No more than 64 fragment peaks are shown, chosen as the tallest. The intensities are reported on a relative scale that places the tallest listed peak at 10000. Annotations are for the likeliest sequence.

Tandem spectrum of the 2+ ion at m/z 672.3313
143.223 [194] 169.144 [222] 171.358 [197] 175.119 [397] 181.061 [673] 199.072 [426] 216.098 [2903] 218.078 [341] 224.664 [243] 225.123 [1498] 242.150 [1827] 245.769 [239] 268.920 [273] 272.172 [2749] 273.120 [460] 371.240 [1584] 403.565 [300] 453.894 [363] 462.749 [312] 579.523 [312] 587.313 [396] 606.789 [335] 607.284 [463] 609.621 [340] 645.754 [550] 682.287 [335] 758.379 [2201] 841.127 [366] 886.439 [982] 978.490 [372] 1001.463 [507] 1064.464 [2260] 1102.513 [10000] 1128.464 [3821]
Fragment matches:
ion	m/z
y1	175.119
y2	272.172
y3	371.240
y5	587.313
y7	758.379
y8	886.439
y9	1001.463
y10	1102.513
b2	242.150
y11-H2O++	606.789
b2-NH3	225.123
int NT	216.098
int GNT	273.120
Sequences that fit: {"IQTDQGNTDVPR": "99%"}
Modifications: none | Error: +0.3 ppm | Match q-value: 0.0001 | Observed mass: 1342.648 Da | Stretches of unproven order: I1-Q2, G6-N7, T8-D9

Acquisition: Sample source (organism): Mus musculus. Conditions of this sample: material: RNA pull-down eluate from differentiated neuronal cell lysate; extract: desthiobiotinylated RNA affinity purification. Enzyme: trypsin. MS instrument: Q Exactive HF. Where isotope peaks gave a fragment's charge, it was converted to its singly charged m/z.